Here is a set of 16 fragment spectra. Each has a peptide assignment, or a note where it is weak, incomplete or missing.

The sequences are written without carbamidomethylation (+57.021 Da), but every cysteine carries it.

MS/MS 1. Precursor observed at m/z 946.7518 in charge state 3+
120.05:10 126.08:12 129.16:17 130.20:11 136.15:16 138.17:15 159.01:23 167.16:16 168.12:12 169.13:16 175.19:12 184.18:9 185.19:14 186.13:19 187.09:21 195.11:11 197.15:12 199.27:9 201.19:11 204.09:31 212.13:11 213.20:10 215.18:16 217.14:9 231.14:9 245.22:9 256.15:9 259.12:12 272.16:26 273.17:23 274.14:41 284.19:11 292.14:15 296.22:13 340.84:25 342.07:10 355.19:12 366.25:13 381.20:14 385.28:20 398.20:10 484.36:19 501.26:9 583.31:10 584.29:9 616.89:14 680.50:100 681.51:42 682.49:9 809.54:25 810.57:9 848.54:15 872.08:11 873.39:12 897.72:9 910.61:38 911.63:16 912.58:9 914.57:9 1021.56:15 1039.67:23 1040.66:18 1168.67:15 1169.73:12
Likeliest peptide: NPWSDDES(ph)KSESDLEETEPVVIPR
How sure: very weak, 35%
Alternatives: NPWS(ph)DDESKSESDLEETEPVVIPR (very weak, 35%); NPWSDDESKSES(ph)DLEETEPVVIPR (very weak, 15%); NPWSDDESKS(ph)ESDLEETEPVVIPR (very weak, 10%)
The fragments leave the site open.
Source protein: DNA topoisomerase 2-beta (TOP2B, Q02880)
Peaks accounted for for the leading candidate: imm. W at 159.01, y1 at 175.19, a2 at 184.18, b2-NH3 at 195.11, b2 at 212.13, y2 at 272.16, y6^2+ at 340.84, b3-NH3 at 381.20, y3 at 385.28, b3 at 398.20, y4 at 484.36, y5 or b5-NH3 at 583.31, y6 at 680.50, y6 isotope at 681.51, y7 at 809.54, y7 isotope at 810.57, y8 at 910.61, y8 isotope at 911.63, y9 at 1039.67, y9 isotope at 1040.66, y10 at 1168.67, y10 isotope at 1169.73

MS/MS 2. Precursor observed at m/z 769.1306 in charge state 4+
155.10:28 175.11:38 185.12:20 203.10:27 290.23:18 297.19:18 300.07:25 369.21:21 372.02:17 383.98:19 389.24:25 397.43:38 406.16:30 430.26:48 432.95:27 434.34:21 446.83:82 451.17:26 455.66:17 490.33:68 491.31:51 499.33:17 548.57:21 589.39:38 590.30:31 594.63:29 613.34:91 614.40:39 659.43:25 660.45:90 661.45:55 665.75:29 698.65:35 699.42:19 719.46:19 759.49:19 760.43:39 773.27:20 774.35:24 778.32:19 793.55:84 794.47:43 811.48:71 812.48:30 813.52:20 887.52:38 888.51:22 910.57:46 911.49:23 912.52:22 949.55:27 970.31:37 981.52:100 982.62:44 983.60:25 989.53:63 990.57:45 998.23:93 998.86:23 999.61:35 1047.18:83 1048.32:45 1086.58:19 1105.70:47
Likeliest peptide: KAEAAAAPTVAPGPAQPGHVSPT(ph)PATTSPGEK
How sure: weak, 45%
Alternatives: KAEAAAAPTVAPGPAQPGHVS(ph)PTPATTSPGEK (very weak, 35%); KAEAAAAPTVAPGPAQPGHVSPTPATTS(ph)PGEK (very weak, 5%)
The fragments leave the site open.
Source protein: Numb-like protein (NUMBL, Q9Y6R0)
Peaks accounted for for the leading candidate: b9^2+ at 406.16, y4 at 430.26, y5-H2O at 499.33, y16^3+ at 548.57, b7 at 613.34, b7 isotope at 614.40, y21^3+ at 698.65, y7 at 719.46, b18^2+ at 793.55, b9 at 811.48, b9 isotope at 812.48, y9 at 887.52, y9 isotope at 888.51, b10 at 910.57, y20-H3PO4^2+ at 949.55, y19^2+ at 970.31, b11 at 981.52, b11 isotope at 982.62, y20^2+ at 998.86, y21^2+ at 1047.18

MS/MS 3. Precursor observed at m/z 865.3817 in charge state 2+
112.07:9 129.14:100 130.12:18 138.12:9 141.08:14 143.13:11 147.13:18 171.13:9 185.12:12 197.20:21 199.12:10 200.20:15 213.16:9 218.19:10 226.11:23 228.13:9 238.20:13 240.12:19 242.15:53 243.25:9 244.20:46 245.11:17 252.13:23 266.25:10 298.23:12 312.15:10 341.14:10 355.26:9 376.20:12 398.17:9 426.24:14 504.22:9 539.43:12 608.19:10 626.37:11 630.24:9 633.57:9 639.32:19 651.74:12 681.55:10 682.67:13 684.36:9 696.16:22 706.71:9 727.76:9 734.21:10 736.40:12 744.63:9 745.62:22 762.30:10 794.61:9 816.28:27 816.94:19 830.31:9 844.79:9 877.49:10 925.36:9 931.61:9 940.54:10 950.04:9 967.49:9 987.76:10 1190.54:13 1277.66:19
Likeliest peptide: AAVLSDS(ph)EDEEKASAK
How sure: moderate, 65%
Alternatives: AAVLS(ph)DSEDEEKASAK (very weak, 35%)
The fragments leave the site open.
Source protein: Protein IWS1 homolog (IWS1, Q96ST2)
Peaks accounted for for the leading candidate: y1-H2O at 129.14, b2 at 143.13, y1 at 147.13, y2-H2O at 200.20, y2 at 218.19, b3 at 242.15, b4 at 355.26, y4 at 376.20, y5 at 504.22, b6-H2O at 539.43, b7-H3PO4 at 626.37, y6 at 633.57, a7 or y13-H3PO4^2+ at 696.16, y7 at 762.30, y14^2+ at 794.61, y8 at 877.49, y11-H3PO4 at 1190.54, y12-H3PO4 at 1277.66

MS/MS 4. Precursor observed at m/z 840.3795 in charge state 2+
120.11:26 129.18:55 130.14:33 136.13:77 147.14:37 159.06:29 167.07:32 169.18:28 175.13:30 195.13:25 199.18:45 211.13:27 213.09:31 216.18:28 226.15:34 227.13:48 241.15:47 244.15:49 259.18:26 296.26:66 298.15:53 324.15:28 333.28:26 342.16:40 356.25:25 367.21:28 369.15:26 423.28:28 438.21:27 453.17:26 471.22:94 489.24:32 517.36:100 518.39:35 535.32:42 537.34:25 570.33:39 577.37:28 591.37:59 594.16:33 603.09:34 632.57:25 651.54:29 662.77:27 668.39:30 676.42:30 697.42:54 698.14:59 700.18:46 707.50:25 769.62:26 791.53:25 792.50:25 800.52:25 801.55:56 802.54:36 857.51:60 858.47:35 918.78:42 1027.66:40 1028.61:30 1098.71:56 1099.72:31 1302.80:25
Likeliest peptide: STS(ph)PEAGLGPWPSWK
How sure: strong, 85%
Alternatives: S(ph)TSPEAGLGPWPSWK (very weak, 10%); ST(ph)SPEAGLGPWPSWK (very weak, 5%)
The fragments leave the site open.
Modified residues: phosphorylation on S3 | Monoisotopic mass: 1678.7392 Da | Mass error: +3.1 ppm | Source protein: Ubiquitin carboxyl-terminal hydrolase 43 (USP43, Q70EL4)
Peaks accounted for for the leading candidate: y1-H2O at 129.18, y1 at 147.14, imm. W at 159.06, y2 at 333.28, b3 at 356.25, b4 at 453.17, y4 at 517.36, y4 isotope at 518.39, y12^2+ at 662.77, y13-H3PO4^2+ at 697.42, precursor-H3PO4^2+ at 791.53, y6 at 800.52, y7 at 857.51, y7 isotope at 858.47, y9 at 1027.66, y9 isotope at 1028.61, y10 at 1098.71, y10 isotope at 1099.72

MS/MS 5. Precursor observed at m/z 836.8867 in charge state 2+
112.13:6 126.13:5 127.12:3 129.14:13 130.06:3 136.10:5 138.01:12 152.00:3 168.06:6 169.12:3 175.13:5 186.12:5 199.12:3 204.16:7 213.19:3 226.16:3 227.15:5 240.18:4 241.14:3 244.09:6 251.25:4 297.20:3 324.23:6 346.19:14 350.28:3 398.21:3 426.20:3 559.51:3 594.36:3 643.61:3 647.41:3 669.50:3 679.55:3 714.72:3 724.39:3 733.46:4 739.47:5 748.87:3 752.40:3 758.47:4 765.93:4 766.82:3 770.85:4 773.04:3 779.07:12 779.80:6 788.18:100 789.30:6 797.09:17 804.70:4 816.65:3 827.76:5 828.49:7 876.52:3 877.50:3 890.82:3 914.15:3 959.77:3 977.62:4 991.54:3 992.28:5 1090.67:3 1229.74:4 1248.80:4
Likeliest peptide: SRT(ph)ASLTSAASVDGNR
How sure: weak, 55%
Alternatives: S(ph)RTASLTSAASVDGNR (very weak, 25%); SRTAS(ph)LTSAASVDGNR (very weak, 15%)
The fragments leave the site open.
Source protein: Protein NDRG2 (NDRG2, Q9UN36)
Peaks accounted for for the leading candidate: y1 at 175.13, b2-H2O at 226.16, b2-NH3 at 227.15, b2 at 244.09, y3 at 346.19, b4-H3PO4 at 398.21, y6 at 647.41, b7-H2O at 779.07, precursor-H3PO4^2+ at 788.18, b7 at 797.09, y9 at 876.52, y11 at 1090.67, b13-H3PO4 at 1229.74

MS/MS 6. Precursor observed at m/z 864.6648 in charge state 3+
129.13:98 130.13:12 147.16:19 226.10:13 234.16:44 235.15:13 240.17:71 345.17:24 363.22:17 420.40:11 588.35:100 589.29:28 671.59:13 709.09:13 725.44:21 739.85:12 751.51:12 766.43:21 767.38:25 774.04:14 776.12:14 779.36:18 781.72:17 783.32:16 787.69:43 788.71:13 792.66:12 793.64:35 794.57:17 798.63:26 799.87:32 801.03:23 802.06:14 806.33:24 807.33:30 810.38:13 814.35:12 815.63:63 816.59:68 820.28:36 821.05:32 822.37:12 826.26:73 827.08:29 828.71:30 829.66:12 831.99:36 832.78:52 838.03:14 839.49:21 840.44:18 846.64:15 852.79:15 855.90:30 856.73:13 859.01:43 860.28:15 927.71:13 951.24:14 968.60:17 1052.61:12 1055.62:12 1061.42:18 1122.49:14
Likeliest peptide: EKS(ph)SQES(ph)GEETGSQENHPQESK
How sure: very weak, 25%
Alternatives: EKS(ph)S(ph)QESGEETGSQENHPQESK (very weak, 20%); EKSS(ph)QES(ph)GEETGSQENHPQESK (very weak, 15%); EKS(ph)SQESGEETGS(ph)QENHPQESK (very weak, 10%); none of these (very weak, 30%)
The fragments leave the site open.
Peaks accounted for for the leading candidate: y1-H2O at 129.13, y1 at 147.16, y2 at 234.16, b2-H2O at 240.17, y3-H2O at 345.17, y3 at 363.22, y5 at 588.35, y5 isotope at 589.29, y12^2+ at 671.59, y6 at 725.44, b13-H2O^2+ at 739.85, y7-NH3 at 822.37, b15-H3PO4^2+ or y15^2+ at 828.71, precursor-H3PO4^3+ at 831.99, y7 at 839.49, precursor-H2O^3+ at 859.01, y8 or y17-NH3^2+ at 968.60, b9 at 1122.49

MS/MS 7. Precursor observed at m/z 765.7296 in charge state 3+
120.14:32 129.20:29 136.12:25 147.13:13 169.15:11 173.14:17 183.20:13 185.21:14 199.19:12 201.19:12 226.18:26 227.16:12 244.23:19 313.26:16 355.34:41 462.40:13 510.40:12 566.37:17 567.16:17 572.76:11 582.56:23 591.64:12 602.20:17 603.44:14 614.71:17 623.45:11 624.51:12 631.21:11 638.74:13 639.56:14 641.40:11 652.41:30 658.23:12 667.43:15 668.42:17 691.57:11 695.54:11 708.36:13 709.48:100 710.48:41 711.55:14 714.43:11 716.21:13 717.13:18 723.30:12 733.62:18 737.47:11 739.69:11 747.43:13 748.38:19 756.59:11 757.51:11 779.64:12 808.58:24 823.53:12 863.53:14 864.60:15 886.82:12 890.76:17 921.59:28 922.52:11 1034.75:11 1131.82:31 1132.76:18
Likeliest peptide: GSVIS(ph)PTELEAPILVPHTAQR
How sure: strong, 90%
Alternatives: GSVISPT(ph)ELEAPILVPHTAQR (very weak, 10%)
The fragments leave the site open.
Modified residues: phosphorylation on S5 | Monoisotopic mass: 2294.1672 Da | Mass error: -0.1 ppm | Source protein: Vacuolar protein sorting-associated protein 52 homolog (VPS52, Q8N1B4)
Peaks accounted for for the leading candidate: b3-H2O at 226.18, b3 at 244.23, y6^2+ at 355.34, y10^2+ at 566.37, b12-H3PO4^2+ at 582.56, y11^2+ at 602.20, b7-H3PO4 at 624.51, y18-H3PO4^3+ at 652.41, b14-H3PO4^2+ at 695.54, y6 at 709.48, y6 isotope at 710.48, y13^2+ at 723.30, y7 at 808.58, y16^2+ at 886.82, y8 at 921.59, y8 isotope at 922.52, y9 at 1034.75, y10 at 1131.82, y10 isotope at 1132.76

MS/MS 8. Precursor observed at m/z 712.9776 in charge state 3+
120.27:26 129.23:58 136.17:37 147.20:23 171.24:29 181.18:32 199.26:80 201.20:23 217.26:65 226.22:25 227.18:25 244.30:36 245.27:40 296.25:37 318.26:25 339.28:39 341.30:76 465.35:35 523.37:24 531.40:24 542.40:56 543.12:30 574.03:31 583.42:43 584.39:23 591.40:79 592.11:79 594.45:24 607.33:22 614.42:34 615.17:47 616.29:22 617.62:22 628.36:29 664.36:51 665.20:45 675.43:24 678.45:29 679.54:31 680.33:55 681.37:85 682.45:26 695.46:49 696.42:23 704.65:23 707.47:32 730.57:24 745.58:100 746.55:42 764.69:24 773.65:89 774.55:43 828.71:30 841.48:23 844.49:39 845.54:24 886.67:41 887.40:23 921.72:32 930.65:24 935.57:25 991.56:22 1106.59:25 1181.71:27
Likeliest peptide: TPS(ph)PEPVDKDFYSEFGNK
How sure: moderate, 65%
Alternatives: T(ph)PSPEPVDKDFYSEFGNK (very weak, 30%)
The fragments leave the site open.
Source protein: Nischarin (NISCH, Q9Y2I1)
Peaks accounted for for the leading candidate: imm. F at 120.27, y1-H2O at 129.23, imm. Y at 136.17, y1 at 147.20, a2 at 171.24, b2-H2O at 181.18, b2 at 199.26, y3 at 318.26, y6^2+ at 341.30, y4 at 465.35, b10^2+ at 574.03, b6-H3PO4 or y15^3+ at 591.40, b5 at 592.11, y5 at 594.45, y11^2+ at 675.43, y17^3+ at 679.54, precursor-H3PO4^3+ at 680.33, y6 at 681.37, y6 isotope at 682.45, y13^2+ at 773.65, y7 at 844.49, y7 isotope at 845.54, y15^2+ at 886.67, y8 at 991.56, y9 at 1106.59

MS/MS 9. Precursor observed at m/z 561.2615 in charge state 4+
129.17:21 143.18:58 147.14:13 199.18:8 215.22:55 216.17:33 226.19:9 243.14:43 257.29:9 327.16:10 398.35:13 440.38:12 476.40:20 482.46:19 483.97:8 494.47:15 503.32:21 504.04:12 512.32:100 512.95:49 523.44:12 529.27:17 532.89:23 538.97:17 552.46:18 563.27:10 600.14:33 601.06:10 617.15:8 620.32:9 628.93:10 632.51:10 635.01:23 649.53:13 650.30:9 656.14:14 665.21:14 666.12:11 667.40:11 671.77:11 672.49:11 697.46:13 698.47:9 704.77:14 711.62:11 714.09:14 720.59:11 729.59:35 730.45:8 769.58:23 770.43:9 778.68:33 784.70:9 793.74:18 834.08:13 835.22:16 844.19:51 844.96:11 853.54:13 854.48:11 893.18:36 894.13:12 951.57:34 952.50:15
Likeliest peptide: IESQTQEEVRDS(ph)KENIEK
How sure: very strong, 99%
Alternatives: none in contention
Modified residues: phosphorylation on S12 | Monoisotopic mass: 2241.0162 Da | Mass error: +0.3 ppm | Source protein: Secretogranin-2 (SCG2, P13521)
Peaks accounted for: y1-H2O at 129.17, y1 at 147.14, a2 at 215.22, b2 at 243.14, y4 at 503.32, y9^2+ at 600.14, y5 or y15-H2O^3+ at 632.51, y10^2+ or b11-H2O^2+ at 649.53, y11^2+ at 714.09, y12-H3PO4^2+ at 729.59, y12^2+ at 778.68, y14-H3PO4^2+ at 844.19, y14^2+ at 893.18, y16-H3PO4^2+ at 951.57

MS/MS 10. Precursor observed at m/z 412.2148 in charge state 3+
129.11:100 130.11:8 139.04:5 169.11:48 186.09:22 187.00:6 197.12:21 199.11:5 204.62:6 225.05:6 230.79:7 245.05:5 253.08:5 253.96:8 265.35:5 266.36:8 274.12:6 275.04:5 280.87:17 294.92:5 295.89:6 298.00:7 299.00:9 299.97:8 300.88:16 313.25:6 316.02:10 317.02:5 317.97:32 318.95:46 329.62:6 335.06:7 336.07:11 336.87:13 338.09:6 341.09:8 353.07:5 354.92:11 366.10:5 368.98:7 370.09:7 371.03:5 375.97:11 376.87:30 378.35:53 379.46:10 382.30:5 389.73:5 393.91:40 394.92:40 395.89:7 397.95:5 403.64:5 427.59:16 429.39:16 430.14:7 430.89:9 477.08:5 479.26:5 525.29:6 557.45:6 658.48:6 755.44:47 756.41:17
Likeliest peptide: GKPVPTQGS(ph)RK
How sure: moderate, 80%
Alternatives: GKPVPT(ph)QGSRK (very weak, 20%)
The fragments leave the site open.
Source protein: 2',3'-cyclic-nucleotide 3'-phosphodiesterase (CNP, P09543)
Peaks accounted for for the leading candidate: y1-H2O at 129.11, b2-NH3 at 169.11, b2 at 186.09, b7^2+ at 354.92, y7-H3PO4^2+ or y6^2+ at 378.35, b4 at 382.30, y7^2+ or y8-H3PO4^2+ at 427.59, y4-H3PO4 at 429.39, b5 at 479.26, y9^2+ at 525.29

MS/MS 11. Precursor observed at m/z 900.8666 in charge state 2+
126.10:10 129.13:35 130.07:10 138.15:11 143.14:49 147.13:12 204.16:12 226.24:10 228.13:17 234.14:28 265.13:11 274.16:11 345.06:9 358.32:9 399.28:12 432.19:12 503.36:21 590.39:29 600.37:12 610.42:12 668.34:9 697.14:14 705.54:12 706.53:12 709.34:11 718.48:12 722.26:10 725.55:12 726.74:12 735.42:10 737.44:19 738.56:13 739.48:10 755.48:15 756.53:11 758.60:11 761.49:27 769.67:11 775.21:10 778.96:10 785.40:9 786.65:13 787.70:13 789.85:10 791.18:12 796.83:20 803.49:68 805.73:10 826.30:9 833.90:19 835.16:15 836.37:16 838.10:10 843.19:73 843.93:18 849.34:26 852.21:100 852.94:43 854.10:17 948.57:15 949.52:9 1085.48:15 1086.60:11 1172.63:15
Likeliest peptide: EYTHSHVCVSAS(ph)ESK
How sure: weak, 60%
Alternatives: EYTHSHVCVS(ph)ASESK (very weak, 35%)
The fragments leave the site open.
Source protein: Kinesin-like protein KIF1A (KIF1A, Q12756)
Peaks accounted for for the leading candidate: y1-H2O at 129.13, y1 at 147.13, y2 at 234.14, a2 at 265.13, y4-H3PO4 at 432.19, y5-H3PO4 or a4 at 503.36, y6-H3PO4 or a5 at 590.39, b5-H2O at 600.37, b13-H3PO4^2+ at 735.42, b6-H2O at 737.44, b6 at 755.48, b14-H3PO4^2+ at 778.96, b7-H2O or y14^2+ at 836.37, y8-H3PO4 at 849.34, precursor-H3PO4^2+ at 852.21, y9-H3PO4 at 948.57, y9-H3PO4 isotope at 949.52, y10-H3PO4 at 1085.48, y10-H3PO4 isotope at 1086.60, y11-H3PO4 at 1172.63

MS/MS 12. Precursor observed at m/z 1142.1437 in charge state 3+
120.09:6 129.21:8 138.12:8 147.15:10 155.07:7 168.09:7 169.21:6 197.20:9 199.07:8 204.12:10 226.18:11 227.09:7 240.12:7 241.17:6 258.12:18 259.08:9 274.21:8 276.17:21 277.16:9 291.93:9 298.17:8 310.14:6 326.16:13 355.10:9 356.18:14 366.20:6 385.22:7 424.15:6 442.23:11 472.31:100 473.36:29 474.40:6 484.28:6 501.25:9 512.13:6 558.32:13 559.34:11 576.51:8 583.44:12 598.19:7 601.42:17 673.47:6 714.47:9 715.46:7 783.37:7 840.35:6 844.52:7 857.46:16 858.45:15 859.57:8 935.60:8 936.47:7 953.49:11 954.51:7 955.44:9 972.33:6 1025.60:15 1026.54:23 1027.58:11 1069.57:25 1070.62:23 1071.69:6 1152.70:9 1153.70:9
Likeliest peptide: GPAESPDEGITTTEGEGECEQT(ph)PEELEPVEK
How sure: strong, 85%
Alternatives: GPAESPDEGITTT(ph)EGEGECEQTPEELEPVEK (very weak, 5%)
The fragments leave the site open.
Modified residues: phosphorylation on T22 | Monoisotopic mass: 3423.4073 Da | Mass error: +0.6 ppm | Source protein: Microtubule-associated protein 1B (MAP1B, P46821)
Peaks accounted for for the leading candidate: y1-H2O at 129.21, y1 at 147.15, b2 at 155.07, b3 at 226.18, y2-H2O at 258.12, y2 at 276.17, b4 at 355.10, b5-H2O at 424.15, b5 at 442.23, y4 at 472.31, y4 isotope at 473.36, y5-H2O at 583.44, y5 at 601.42, y6 at 714.47, b8 at 783.37, b9 at 840.35, b10 at 953.49, y8-NH3 at 955.44, a11 at 1026.54, y9 at 1069.57, y10-H3PO4 at 1152.70

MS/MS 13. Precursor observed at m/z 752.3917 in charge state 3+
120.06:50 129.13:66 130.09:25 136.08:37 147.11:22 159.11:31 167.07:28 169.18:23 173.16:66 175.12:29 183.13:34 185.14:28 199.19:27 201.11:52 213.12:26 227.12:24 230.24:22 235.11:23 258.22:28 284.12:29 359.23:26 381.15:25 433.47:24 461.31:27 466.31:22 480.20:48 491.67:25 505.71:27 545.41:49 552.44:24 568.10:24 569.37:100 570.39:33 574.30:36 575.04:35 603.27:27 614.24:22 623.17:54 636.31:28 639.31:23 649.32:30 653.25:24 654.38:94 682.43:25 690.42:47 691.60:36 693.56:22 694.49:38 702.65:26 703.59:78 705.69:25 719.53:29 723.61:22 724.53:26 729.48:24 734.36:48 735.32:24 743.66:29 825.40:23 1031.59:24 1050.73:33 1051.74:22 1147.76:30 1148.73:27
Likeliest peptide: ADHGVPLPGS(ph)PPPTVALPLPSR
How sure: very strong, 99%
Alternatives: none in contention
Modified residues: phosphorylation on S10 | Monoisotopic mass: 2254.1511 Da | Mass error: +1.0 ppm | Source protein: Ubiquitin carboxyl-terminal hydrolase 21 (USP21, Q9UK80)
Peaks accounted for: a2 at 159.11, b2-H2O at 169.18, y1 at 175.12, y3 at 359.23, b4 at 381.15, b5 at 480.20, y5 at 569.37, y5 isotope at 570.39, y11^2+ at 574.30, b12^2+ or b13-H3PO4^2+ at 603.27, y12^2+ at 623.17, y6 at 682.43, b7 at 690.42, b14-H2O^2+ at 693.56, b14^2+ at 702.65, y10 at 1050.73, y10 isotope at 1051.74, y11 at 1147.76, y11 isotope at 1148.73

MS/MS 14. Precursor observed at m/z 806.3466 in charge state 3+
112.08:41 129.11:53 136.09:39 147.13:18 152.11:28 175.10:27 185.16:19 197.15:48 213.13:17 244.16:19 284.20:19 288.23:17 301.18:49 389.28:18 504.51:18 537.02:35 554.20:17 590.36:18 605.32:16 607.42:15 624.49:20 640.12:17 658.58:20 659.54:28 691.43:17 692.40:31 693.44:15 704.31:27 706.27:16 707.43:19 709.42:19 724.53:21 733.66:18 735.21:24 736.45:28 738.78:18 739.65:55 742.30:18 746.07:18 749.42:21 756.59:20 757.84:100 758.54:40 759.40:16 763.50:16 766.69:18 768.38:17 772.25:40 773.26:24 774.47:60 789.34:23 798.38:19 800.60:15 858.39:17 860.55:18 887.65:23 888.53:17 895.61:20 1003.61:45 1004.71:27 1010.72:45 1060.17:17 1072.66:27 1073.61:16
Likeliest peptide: YHCENPASCKS(ph)PTLSTDTLR
How sure: strong, 90%
Alternatives: YHCENPAS(ph)CKSPTLSTDTLR (very weak, 5%)
The fragments leave the site open.
Modified residues: phosphorylation on S11 | Monoisotopic mass: 2416.0189 Da | Mass error: -0.4 ppm | Source protein: IQ motif and SEC7 domain-containing protein 3 (IQSEC3, Q9UPP2)
Peaks accounted for for the leading candidate: imm. Y at 136.09, y1 at 175.10, y2 at 288.23, b2 at 301.18, y3 at 389.28, y10-H3PO4^2+ at 537.02, b4 at 590.36, y5 at 605.32, b10^2+ at 624.49, y6 at 692.40, y6 isotope at 693.44, b5 at 704.31, b12-H3PO4^2+ at 707.43, y13-H3PO4^2+ at 724.53, b12^2+ at 756.59, b13-H3PO4^2+ at 757.84, y9 at 1003.61, y9 isotope at 1004.71

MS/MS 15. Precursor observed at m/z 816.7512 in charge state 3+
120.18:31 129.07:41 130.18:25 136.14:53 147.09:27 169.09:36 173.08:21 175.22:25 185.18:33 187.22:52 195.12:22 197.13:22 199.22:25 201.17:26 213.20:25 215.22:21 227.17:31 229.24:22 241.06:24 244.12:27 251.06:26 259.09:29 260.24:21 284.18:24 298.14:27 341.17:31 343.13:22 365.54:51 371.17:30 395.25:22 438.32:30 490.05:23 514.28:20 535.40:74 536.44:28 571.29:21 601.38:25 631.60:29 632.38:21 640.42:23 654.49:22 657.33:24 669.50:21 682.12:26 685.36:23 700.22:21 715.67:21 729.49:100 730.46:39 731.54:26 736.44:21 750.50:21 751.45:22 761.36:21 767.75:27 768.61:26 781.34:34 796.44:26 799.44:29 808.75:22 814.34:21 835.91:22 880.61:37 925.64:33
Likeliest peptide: TLSSPSLQTDGIAAT(ph)PVPPPPPPK
How sure: moderate, 75%
Alternatives: TLSS(ph)PSLQTDGIAATPVPPPPPPK (very weak, 5%); none of these (very weak, 20%)
The fragments leave the site open.
Peaks accounted for for the leading candidate: y1-H2O at 129.07, y1 at 147.09, a2 at 187.22, b2-H2O at 197.13, b2 at 215.22, y2 at 244.12, b3-H2O at 284.18, y3 at 341.17, y7^2+ at 365.54, b4-H2O at 371.17, y4 at 438.32, y5 at 535.40, y5 isotope at 536.44, y7 at 729.49, y7 isotope at 730.46, y15^2+ at 767.75, b8-H2O at 796.44, b8 at 814.34, y9 at 925.64

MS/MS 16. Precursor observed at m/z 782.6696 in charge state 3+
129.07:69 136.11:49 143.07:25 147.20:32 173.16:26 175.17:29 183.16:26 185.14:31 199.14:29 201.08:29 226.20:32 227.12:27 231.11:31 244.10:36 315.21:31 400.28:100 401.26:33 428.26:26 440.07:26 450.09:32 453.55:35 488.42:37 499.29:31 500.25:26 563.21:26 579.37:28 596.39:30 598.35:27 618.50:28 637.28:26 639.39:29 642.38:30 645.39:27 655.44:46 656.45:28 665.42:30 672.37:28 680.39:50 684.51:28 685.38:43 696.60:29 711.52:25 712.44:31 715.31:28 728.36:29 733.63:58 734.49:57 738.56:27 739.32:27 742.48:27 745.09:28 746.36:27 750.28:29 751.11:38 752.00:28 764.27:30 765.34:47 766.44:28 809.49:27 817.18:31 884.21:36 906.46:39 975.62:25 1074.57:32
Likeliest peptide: AAGDTTVIENSDVS(ph)PETESSEK
How sure: strong, 95%
Alternatives: none in contention
Modified residues: phosphorylation on S14 | Monoisotopic mass: 2344.9795 Da | Mass error: +3.2 ppm | Source protein: Kinectin (KTN1, Q86UP2)
Peaks accounted for: y1-H2O at 129.07, b2 at 143.07, y1 at 147.20, b4 at 315.21, y9-H3PO4^2+ at 488.42, b6-H2O at 499.29, y5 at 579.37, b7-H2O at 598.35, b13^2+ at 637.28, y6 at 680.39, b8-H2O at 711.52, y13^2+ at 745.09, precursor-H3PO4^3+ at 750.28, y7 or y14^2+ at 809.49, y15-H3PO4^2+ at 817.18, y8 at 906.46

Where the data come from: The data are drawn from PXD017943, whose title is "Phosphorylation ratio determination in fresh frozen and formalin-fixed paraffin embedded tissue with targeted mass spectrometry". Sample organism: Homo sapiens. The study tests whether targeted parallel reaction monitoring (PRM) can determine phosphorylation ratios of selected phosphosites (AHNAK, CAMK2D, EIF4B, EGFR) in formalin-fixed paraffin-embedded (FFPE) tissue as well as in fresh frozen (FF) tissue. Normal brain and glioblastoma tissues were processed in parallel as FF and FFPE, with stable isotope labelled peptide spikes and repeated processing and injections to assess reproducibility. MS instrument: Orbitrap Fusion Lumos. Fragments were measured at unit resolution, so match them within 0.5 m/z.